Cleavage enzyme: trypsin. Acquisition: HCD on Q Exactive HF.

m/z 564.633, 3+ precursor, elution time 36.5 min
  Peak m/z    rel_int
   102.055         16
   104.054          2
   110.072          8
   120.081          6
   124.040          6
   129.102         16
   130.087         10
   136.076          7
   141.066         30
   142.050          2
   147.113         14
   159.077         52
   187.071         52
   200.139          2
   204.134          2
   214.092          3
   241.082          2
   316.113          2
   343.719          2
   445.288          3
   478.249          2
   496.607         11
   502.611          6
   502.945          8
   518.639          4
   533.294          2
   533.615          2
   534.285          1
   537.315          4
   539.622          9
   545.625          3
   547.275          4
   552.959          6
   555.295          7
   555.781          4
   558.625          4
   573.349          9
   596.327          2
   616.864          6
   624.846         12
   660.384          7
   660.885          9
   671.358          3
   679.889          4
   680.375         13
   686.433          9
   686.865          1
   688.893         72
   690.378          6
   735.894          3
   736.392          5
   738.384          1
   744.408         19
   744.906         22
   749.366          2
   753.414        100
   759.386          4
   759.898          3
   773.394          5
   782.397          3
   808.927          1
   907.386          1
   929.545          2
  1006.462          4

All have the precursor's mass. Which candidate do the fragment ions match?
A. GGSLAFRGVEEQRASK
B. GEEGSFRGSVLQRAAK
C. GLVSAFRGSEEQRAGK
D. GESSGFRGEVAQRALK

(B)

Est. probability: 99%
Annotation:
102.055 → immonium E
120.081 → immonium F
129.102 → y1-H2O+
130.087 → y1-NH3+
147.113 → y1+
159.077 → a2+
187.071 → b2+
200.139 → y2-H2O+
316.113 → b3+
343.719 → y6++
445.288 → y4+
502.611 → y14+++
502.945 → y14+++ 13C
545.625 → y15+++
558.625 → precursor-H2O+++
573.349 → y5+
616.864 → y11++
660.384 → y12++
660.885 → y12++ 13C
679.889 → y13-H2O++
680.375 → y13-NH3++
686.433 → y6+
688.893 → y13++
744.408 → y14-H2O++
744.906 → y14-NH3++
753.414 → y14++
773.394 → b15++
808.927 → y15-H2O++
907.386 → b9+
929.545 → y9+
1006.462 → b10+